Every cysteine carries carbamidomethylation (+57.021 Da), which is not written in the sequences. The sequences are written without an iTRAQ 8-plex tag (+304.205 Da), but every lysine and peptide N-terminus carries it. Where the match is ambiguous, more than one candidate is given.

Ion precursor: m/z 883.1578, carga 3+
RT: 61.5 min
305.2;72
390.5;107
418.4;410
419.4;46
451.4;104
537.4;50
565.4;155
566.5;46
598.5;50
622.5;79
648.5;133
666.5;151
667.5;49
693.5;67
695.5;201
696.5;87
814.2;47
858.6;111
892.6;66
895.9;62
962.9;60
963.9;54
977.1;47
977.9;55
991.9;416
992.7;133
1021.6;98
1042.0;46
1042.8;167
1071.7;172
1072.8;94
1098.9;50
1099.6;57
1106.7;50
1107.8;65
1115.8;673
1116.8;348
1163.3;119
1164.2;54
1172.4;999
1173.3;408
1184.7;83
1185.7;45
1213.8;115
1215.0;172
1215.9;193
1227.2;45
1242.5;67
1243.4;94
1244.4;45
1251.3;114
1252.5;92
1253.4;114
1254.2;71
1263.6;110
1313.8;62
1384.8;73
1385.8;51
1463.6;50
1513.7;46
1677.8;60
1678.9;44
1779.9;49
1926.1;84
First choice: IFTPEELEAEIGRYPFK - 0.99
Formula: C110[13C]14H191N27[15N]2O34 | Mass error: -0.1 ppm | Bond coverage: 13 of 16
Matched peaks: {"451.4": "y(1)", "598.5": "y(2)", "695.5": "y(3)", "858.6": "y(4)", "1071.7": "y(6)", "1184.7": "y(7)", "1313.8": "y(8)", "1384.8": "y(9)", "814.2": "y(11)²⁺", "991.9": "y(14)²⁺", "1115.8": "y(16)²⁺", "418.4": "b(1)", "565.4": "b(2)", "666.5": "b(3)", "892.6": "b(5)", "1021.6": "b(6)", "977.1": "b(14)²⁺", "390.5": "a(1)", "537.4": "a(2)", "648.5": "b(3)-H2O or y(8)-H2O²⁺", "419.4": "b(1)+i", "566.5": "b(2)+i", "667.5": "b(3)+i", "696.5": "y(3)+i", "1072.8": "y(6)+i", "1185.7": "y(7)+i", "1385.8": "y(9)+i"}

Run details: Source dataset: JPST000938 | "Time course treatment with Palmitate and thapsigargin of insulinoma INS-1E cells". Taxonomy: Rattus rattus. Experimental condition: material: INS-1E insulinoma cells; strain: INS-1E. Digest: trypsin. Acquired on LTQ Orbitrap Velos with CID. Fragments were measured at unit resolution, so match them within 0.5 m/z.